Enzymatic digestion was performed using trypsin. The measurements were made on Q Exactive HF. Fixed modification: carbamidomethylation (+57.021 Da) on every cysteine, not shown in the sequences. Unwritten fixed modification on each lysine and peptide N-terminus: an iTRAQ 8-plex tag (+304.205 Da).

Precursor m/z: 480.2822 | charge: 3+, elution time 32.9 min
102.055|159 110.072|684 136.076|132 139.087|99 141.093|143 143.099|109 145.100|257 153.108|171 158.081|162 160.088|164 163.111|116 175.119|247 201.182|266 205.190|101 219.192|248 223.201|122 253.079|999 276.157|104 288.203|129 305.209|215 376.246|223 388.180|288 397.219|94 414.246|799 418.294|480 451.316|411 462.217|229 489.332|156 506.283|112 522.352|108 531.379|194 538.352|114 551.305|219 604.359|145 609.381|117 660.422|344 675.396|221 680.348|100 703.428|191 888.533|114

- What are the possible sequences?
  LLEVEHPAAR
Est. probability: 99%

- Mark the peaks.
  imm E at 102.055; imm H at 110.072; y1 at 175.119; y5 2+ at 276.157; y4-NH3 at 397.219; y4 at 414.246; b1 at 418.294; b2 at 531.379; y5 at 551.305; b3 at 660.422; y6 at 680.348; b5 at 888.533

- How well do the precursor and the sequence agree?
  m/z (calc) = 480.2822; error = +0.1 ppm.

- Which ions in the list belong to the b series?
  b1, b2, b3 and b5.

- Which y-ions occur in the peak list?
  y1, y4, y5 and y6.

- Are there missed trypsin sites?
  No missed cleavages.